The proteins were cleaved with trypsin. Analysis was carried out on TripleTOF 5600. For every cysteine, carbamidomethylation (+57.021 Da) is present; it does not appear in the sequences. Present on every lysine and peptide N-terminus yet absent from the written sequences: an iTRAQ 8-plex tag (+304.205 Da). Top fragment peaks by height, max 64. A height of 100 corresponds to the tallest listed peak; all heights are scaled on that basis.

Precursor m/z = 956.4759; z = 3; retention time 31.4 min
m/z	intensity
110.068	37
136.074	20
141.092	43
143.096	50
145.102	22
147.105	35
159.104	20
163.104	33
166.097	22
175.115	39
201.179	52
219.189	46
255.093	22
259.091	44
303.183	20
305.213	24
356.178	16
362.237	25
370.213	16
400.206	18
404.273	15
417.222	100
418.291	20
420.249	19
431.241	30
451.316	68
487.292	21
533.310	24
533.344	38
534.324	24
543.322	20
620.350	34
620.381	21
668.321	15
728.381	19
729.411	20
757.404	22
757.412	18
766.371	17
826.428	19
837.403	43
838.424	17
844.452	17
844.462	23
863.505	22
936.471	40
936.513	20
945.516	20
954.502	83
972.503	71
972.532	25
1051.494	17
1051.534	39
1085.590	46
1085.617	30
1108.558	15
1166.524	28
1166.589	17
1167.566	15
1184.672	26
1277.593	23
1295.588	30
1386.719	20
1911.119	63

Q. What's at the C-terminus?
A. Arginine (R).

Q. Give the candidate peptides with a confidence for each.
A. {"LDSHSQLVSDSVEDDVASFDNQR": 0.99}

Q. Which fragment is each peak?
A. 303.18 y2, 305.21 cleaved tag, 417.22 y3, 418.29 b1, 620.35 b3, 728.38 b11-H2O^2, 757.41 b4, 826.43 b5-H2O, 844.45 b5, 936.47 y8, 954.50 b6-H2O, 972.50 b6, 1051.49 y9, 1085.59 b7, 1166.52 y10, 1184.67 b8, 1386.72 b10

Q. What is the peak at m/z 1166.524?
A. m/z 1166.524 represents y10, namely the last 10 residues (DDVASFDNQR), charge 1+.

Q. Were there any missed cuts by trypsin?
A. Missed cleavages: none.

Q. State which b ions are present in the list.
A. b1, b3, b4, b5, b6, b7, b8 and b10.

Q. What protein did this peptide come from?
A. CCR4-NOT transcription complex subunit (Ahy_A03g016820, A0A445E4E3), residues 538 to 560.